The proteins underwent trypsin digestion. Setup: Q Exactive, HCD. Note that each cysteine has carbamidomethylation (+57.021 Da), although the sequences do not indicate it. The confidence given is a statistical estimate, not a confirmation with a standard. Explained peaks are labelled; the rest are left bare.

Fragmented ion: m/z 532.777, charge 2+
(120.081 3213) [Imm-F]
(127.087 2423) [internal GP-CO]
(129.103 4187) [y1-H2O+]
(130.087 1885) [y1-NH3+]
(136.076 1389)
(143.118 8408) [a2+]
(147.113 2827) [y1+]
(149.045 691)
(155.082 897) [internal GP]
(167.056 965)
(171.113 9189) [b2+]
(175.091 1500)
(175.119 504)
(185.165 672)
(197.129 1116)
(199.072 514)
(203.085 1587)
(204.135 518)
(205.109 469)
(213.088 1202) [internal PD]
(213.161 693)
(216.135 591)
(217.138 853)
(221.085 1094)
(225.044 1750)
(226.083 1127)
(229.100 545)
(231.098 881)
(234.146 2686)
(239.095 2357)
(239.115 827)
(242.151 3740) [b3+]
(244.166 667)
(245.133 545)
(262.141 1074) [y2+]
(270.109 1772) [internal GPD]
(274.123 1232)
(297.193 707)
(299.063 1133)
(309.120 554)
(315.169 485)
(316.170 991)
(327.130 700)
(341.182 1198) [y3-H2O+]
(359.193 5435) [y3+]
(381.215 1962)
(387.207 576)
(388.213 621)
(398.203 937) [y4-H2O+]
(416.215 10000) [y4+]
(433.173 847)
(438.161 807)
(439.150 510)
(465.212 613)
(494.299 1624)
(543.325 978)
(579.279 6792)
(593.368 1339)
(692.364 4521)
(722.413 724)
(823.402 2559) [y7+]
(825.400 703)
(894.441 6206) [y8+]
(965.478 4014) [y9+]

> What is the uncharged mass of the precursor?
The expression (m/z − 1.00728) × 2 evaluates to 1063.539 Da.

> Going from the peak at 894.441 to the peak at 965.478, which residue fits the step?
Difference 71.037, in line with alanine (A) (residue mass 71.037).

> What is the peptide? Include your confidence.
VAAM[Oxidation]LFGPDK
Confidence in the match: very strong

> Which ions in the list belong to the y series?
y1, y2, y3, y4, y7, y8 and y9.

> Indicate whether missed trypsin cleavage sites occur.
None.

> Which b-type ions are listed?
b2 and b3.

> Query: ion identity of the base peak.
Assignment for m/z 416.215: y4+, i.e. the last 4 residues (GPDK), charge 1+.